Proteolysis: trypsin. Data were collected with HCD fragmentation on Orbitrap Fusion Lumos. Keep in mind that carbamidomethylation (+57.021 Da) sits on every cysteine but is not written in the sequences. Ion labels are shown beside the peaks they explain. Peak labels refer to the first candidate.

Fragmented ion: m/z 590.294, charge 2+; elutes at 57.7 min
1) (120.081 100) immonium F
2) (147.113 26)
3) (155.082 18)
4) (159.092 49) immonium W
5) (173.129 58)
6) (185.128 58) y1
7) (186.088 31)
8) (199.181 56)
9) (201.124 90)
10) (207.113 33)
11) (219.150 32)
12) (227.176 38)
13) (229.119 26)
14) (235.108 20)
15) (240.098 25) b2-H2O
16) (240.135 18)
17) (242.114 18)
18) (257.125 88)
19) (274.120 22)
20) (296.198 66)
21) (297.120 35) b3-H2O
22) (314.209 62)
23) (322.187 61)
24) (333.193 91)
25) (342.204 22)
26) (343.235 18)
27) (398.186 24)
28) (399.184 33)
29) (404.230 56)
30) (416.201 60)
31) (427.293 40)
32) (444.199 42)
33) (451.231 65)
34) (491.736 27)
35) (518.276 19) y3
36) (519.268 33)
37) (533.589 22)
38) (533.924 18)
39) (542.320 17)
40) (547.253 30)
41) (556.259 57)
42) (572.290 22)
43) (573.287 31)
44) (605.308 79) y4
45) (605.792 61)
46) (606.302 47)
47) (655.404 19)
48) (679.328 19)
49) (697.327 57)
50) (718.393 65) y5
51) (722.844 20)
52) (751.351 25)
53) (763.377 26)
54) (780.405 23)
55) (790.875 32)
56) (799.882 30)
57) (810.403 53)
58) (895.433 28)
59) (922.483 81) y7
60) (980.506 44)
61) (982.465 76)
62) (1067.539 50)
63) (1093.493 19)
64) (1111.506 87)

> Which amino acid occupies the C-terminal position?
Arginine, written R.

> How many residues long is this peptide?
Its length is 9 residues.

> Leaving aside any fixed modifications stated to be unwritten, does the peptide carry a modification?
Yes, it has a heavy SILAC label on R9.

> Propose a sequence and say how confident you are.
EQGFLSFWR[+10.0083] (high, 99%)

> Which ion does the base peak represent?
The peak at m/z 120.081 belongs to immonium F, i.e. the immonium ion of phenylalanine.

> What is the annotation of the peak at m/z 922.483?
What appears at m/z 922.483 is y7, namely the last 7 residues (GFLSFWR), charge 1+.

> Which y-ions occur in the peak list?
y1, y3, y4, y5 and y7.